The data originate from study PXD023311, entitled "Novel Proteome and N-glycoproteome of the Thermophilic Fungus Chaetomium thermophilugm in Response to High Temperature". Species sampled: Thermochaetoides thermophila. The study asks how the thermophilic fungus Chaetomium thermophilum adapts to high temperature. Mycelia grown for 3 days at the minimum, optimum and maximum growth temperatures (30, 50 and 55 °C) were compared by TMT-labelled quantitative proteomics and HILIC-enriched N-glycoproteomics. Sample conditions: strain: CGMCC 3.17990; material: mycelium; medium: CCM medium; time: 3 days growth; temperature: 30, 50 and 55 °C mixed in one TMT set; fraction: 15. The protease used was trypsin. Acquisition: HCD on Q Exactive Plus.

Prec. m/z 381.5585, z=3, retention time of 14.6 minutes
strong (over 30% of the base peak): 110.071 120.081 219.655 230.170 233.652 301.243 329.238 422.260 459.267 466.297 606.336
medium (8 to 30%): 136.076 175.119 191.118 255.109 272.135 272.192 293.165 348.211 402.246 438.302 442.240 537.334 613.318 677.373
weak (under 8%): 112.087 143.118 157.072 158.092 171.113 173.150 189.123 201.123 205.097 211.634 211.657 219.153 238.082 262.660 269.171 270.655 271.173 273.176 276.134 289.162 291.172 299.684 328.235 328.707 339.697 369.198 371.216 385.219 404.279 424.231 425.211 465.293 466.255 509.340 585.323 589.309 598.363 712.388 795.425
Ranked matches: {"(+229.16)-VHAFGLNR": "99%"}
Mods: a TMT 6/10/11-plex tag on the N-terminus | Formula: C49[13C]4H84N15[15N]O12 | Theoretical neutral mass: 1141.6559 Da | Precursor mass error: -2.0 ppm | Share of listed intensity explained: 70% | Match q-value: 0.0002 | Protein match: Quinone oxidoreductase-like protein (CTHT_0051430, G0SDD8) | Protein positions: 131-138 | Measured neutral mass: 1141.654 Da
Fragment matches: {"imm. H": 110.071, "imm. R-NH3": 112.087, "imm. F": 120.081, "GL-CO internal": 143.118, "y1-NH3+": 158.092, "GL internal": 171.113, "y1+": 175.119, "FG internal": 205.097, "cleaved tag": 230.170, "b2++": 233.652, "b3++": 269.171, "y2-NH3+": 272.135, "AFG internal": 276.134, "y2+": 289.162, "a1+": 301.243, "b1+": 329.238, "b5++": 371.216, "y3-NH3+": 385.219, "y3+": 402.246, "a2+": 438.302, "y4-NH3+": 442.240, "y4+": 459.267, "b2+": 466.297, "a3+": 509.340, "b3+": 537.334, "y5-NH3+": 589.309, "y5+": 606.336, "y6+": 677.373}